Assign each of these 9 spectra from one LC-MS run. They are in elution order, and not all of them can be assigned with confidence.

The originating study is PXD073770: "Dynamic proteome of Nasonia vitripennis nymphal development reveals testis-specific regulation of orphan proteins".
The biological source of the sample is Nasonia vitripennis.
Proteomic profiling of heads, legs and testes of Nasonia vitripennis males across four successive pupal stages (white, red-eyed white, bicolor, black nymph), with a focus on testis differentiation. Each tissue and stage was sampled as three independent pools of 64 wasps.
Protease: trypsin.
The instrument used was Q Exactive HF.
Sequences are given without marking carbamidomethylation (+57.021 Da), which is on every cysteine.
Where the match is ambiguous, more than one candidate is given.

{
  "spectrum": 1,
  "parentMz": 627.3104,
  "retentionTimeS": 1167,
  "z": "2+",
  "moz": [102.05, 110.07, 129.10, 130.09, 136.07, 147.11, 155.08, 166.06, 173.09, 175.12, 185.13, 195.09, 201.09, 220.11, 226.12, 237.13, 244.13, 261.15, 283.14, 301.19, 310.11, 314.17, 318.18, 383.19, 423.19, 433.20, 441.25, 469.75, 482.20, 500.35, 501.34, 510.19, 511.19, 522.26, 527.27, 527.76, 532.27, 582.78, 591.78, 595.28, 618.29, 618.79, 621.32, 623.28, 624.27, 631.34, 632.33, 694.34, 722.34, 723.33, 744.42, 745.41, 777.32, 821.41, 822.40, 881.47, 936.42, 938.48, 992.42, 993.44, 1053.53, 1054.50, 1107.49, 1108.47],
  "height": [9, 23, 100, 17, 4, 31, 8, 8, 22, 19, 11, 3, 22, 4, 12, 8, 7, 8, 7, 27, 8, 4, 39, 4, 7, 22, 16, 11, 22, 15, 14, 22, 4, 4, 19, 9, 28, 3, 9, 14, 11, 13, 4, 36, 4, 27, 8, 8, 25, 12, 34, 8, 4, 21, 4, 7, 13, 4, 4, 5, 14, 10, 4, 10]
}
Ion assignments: no ion series assigned
Candidate peptides: no confident match

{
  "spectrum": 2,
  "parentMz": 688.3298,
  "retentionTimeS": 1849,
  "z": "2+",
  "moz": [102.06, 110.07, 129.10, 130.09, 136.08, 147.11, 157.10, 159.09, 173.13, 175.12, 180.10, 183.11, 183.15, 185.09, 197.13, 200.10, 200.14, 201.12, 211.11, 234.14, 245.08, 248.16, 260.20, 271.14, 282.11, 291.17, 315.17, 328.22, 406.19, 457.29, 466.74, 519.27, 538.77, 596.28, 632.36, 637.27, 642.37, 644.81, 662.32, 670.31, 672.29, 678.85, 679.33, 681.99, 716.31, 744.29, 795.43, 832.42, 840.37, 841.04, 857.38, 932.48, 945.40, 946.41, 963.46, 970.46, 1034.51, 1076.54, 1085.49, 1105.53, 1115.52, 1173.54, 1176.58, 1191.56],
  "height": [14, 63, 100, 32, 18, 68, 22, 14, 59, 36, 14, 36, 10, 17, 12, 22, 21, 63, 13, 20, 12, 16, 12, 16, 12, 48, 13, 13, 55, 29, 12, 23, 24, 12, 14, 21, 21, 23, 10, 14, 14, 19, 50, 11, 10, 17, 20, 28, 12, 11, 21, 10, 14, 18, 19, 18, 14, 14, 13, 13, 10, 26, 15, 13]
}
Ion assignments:
- 129.10: y1-H2O
- 130.09: y1-NH3
- 147.11: y1
- 183.11: b2-NH3
- 200.14: b2
- 234.14: y2
- 315.17: b3
- 679.33: precursor-H2O²⁺
- 744.29: b7-H2O
Candidate peptides: {"KADDAM[Oxidation]NSPVPSK": 0.55}

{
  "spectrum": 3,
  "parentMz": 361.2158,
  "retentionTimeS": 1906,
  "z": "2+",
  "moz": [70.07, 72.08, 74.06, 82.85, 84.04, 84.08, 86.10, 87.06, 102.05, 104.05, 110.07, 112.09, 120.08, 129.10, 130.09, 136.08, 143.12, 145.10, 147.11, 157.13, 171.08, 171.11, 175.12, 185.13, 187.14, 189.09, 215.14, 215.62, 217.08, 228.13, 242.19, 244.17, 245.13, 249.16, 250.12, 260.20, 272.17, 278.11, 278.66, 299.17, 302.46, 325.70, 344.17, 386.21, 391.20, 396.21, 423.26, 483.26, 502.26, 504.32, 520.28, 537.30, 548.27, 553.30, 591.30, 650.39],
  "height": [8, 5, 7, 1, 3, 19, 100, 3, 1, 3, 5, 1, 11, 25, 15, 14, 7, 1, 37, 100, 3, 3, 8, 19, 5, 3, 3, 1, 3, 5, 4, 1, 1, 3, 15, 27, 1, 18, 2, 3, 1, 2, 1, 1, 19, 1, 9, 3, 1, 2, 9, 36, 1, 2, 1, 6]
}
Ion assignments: no ion series assigned
Candidate peptides: none found

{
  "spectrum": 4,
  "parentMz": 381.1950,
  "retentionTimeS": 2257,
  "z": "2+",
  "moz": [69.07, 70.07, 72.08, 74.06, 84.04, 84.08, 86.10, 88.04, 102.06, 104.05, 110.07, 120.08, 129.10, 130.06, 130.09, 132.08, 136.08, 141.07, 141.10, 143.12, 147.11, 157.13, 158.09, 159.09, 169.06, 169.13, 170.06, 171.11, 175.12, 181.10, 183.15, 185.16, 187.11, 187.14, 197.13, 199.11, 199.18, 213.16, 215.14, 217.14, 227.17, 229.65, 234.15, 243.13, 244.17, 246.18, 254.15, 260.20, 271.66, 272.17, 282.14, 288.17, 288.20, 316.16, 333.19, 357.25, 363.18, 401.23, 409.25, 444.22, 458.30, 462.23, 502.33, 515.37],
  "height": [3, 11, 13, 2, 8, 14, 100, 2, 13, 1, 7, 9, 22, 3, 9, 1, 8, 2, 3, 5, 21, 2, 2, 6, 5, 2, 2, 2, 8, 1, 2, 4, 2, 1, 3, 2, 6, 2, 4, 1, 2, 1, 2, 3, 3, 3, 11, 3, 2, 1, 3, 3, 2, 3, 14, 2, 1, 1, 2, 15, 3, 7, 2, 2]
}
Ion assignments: no ion series assigned
Candidate peptides: no reliable match

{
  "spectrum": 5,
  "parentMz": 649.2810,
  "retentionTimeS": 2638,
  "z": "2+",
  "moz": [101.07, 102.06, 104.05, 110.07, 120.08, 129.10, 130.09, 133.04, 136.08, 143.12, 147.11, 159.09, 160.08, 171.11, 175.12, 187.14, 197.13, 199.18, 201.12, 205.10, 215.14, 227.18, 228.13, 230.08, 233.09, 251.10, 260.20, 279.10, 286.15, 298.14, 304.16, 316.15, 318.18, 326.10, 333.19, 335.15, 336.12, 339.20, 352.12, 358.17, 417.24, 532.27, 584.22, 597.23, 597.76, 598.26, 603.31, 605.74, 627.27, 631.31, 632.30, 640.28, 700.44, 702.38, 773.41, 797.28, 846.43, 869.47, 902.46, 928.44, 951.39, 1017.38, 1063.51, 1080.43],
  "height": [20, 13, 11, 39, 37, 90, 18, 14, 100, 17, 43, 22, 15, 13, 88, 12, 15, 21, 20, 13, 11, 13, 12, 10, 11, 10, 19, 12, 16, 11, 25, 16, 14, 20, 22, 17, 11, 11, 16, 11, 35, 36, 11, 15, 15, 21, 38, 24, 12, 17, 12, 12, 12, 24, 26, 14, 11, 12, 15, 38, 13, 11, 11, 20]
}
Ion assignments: no ion series assigned
Candidate peptides: no confident match

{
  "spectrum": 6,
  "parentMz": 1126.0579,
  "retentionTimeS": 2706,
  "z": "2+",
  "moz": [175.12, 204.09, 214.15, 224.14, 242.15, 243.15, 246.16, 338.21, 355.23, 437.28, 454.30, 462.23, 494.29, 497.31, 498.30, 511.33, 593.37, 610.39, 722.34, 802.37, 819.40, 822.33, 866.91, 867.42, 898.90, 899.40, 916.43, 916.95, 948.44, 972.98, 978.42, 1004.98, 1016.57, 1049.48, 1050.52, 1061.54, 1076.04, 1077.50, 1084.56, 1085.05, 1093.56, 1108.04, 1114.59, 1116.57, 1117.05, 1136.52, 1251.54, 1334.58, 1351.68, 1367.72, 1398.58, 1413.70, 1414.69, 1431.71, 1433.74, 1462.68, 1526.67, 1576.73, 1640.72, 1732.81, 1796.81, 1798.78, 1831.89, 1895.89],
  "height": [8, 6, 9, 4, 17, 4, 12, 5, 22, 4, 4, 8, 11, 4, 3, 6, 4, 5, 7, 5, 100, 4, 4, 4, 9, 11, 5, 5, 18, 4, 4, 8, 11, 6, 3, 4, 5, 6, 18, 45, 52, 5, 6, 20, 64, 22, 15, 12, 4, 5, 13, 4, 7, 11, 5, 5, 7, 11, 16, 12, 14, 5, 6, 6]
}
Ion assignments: no ion series assigned
Candidate peptides: not identified
A peptide near this m/z would explain some peaks: QLIVGVNKM[Oxidation]DSTEPPYSEAR, charge 2, m/z 1125.55; its peaks: y1 175.12, b2 242.15, y2 246.16, b3 355.23, b4 454.30, y4 462.23, b6 610.39, y6 722.34, y7 819.40, y8 948.44, y9 1049.48, b10 1114.59, y10 1136.52, y11 1251.54, y12 1398.58, b13 1431.71, y14 1640.72, y16 1796.81, y17 1895.89

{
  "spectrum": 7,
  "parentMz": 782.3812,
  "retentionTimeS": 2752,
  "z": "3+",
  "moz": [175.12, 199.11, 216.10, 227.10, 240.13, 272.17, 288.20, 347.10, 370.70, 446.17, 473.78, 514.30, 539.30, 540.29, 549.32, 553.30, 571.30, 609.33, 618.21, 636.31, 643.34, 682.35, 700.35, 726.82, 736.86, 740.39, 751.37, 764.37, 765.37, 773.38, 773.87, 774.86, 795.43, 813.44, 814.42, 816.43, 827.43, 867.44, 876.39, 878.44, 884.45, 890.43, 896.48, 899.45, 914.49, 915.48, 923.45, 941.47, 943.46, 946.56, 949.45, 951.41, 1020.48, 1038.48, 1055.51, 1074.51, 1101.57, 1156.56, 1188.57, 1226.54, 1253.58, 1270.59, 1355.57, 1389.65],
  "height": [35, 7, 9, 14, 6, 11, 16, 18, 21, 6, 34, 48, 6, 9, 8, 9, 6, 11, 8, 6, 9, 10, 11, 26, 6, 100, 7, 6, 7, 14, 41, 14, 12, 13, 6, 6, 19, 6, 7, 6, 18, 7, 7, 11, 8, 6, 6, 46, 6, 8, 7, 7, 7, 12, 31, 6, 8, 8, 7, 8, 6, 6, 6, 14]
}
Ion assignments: no ion series assigned
Candidate peptides: no peptide assigned

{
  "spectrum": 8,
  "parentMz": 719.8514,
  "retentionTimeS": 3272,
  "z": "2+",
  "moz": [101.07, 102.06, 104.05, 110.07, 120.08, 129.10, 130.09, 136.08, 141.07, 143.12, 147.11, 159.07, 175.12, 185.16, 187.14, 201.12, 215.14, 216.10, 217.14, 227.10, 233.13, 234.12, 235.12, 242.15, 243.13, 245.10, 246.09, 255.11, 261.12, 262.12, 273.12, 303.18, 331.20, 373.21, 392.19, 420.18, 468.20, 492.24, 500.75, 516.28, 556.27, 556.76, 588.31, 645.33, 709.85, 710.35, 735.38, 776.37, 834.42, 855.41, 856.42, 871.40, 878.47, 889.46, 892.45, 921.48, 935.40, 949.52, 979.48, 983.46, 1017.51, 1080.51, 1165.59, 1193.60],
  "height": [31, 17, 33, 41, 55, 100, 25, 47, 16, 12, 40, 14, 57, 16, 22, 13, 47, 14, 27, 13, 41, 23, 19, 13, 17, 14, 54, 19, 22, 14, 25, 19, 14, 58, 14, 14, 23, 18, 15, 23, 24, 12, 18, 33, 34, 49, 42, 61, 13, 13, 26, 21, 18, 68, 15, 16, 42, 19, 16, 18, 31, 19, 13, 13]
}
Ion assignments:
- 101.07: immonium Q
- 102.06: immonium E
- 104.05: immonium M
- 129.10: y1-H2O
- 130.09: y1-NH3
- 136.08: immonium Y
- 147.11: y1
- 246.09: b2
- 373.21: y3
- 588.31: y10-H2O²⁺
- 645.33: y11-H2O²⁺
- 892.45: y7
- 935.40: b8-H2O
- 979.48: y8
- 1080.51: y9
- 1193.60: y10
Candidate peptides: {"MNLTSYDQIPEK": 0.85}
Calculated monoisotopic mass: 1437.6810 Da
Matched intensity: 32%
Source protein: Protein stoned-B (A0A7M7TDC4)
Protein positions: 1062-1073
Species: Nasonia vitripennis
Likely also present: RGHVFEEQQVAGTPMFVVK, charge 3, m/z 720.38; its peaks: b7 855.41, y8 878.47, y9 949.52, b8 983.46

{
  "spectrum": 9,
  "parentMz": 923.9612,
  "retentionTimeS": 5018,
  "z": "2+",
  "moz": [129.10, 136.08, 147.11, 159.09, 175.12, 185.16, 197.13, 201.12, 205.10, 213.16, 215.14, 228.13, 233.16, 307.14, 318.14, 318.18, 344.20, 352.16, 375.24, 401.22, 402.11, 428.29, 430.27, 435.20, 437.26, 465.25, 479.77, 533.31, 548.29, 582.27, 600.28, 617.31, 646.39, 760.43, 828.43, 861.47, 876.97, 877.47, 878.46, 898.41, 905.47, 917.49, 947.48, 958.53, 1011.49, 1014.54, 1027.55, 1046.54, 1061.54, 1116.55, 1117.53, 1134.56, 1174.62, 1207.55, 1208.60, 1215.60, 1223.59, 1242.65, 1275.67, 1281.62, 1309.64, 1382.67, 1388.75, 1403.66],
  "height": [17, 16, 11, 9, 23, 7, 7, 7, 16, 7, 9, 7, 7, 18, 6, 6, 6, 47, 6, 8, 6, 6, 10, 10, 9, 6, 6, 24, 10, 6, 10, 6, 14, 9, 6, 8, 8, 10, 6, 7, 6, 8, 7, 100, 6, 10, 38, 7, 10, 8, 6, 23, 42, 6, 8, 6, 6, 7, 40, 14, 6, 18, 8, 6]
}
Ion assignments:
- 136.08: immonium Y
- 175.12: y1
- 898.41: y8
- 1011.49: y9
- 1403.66: y12
Candidate peptides: {"TTQITQYLAEMGFTSR": 0.30, "ARTPLHNACIFTSACK": 0.10}
The evidence is split between these peptides.